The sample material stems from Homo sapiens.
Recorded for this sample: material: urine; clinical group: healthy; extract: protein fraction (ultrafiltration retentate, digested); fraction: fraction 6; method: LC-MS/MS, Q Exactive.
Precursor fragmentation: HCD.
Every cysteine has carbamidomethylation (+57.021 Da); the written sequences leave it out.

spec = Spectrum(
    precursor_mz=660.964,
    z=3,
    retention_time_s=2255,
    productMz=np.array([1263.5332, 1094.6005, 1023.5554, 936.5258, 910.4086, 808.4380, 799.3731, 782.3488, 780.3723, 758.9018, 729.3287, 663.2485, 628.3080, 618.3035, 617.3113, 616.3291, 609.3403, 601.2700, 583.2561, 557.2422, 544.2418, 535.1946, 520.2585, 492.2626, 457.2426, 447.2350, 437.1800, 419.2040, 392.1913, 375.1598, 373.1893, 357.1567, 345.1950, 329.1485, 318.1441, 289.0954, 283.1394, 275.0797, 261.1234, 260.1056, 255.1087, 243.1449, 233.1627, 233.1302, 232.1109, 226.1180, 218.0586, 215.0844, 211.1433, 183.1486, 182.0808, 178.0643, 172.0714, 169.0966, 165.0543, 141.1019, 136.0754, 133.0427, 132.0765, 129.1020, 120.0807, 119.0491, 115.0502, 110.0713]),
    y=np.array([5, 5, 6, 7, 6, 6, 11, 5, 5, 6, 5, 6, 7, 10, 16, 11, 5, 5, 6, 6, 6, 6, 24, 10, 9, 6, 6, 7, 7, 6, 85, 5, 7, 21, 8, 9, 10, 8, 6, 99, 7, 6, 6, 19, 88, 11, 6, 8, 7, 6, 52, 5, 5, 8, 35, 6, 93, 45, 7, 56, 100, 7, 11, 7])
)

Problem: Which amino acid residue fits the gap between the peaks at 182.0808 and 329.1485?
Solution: The gap equals 147.0677 and corresponds to phenylalanine (F), which has a residue mass of 147.0684.

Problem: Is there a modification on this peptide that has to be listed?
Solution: Nope.

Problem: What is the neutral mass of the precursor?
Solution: 1979.870 Da, i.e. (m/z − 1.00728) × 3.

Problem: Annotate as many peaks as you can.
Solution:
y1 +Y 182.0808
y2 +F 329.1485
y3 +K 457.2426
y5 +GN 628.3080
y7 +GN 799.3731
b2 +CV 260.1056
b3 +L 373.1893
b4 +F 520.2585
b5 +P 617.3113
b6 +Y 780.3723
y7-NH3 782.3488
y8-NH3 910.4086
a1 133.0427
a2 232.1109
a3 345.1950
a4 492.2626
int. GG 115.0502
int. GN 172.0714
int. GC 218.0586
int. PY-CO 233.1302
int. NK 243.1449
int. PY 261.1234
int. GGC 275.0797
int. CQ 289.0954
int. PYG 318.1441
int. GNKF 447.2350
int. PYGGC 535.1946
imm(F) 120.0807
imm(Y) 136.0754

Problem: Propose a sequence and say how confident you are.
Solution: CVLFPYGGCQGNGNKFY, 99%

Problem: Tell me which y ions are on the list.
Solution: y1, y2, y3, y5 and y7.

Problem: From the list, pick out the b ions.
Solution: b2, b3, b4, b5 and b6.

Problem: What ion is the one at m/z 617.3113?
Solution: Assignment for m/z 617.3113: b5, i.e. the first 5 residues (CVLFP), charge 1+.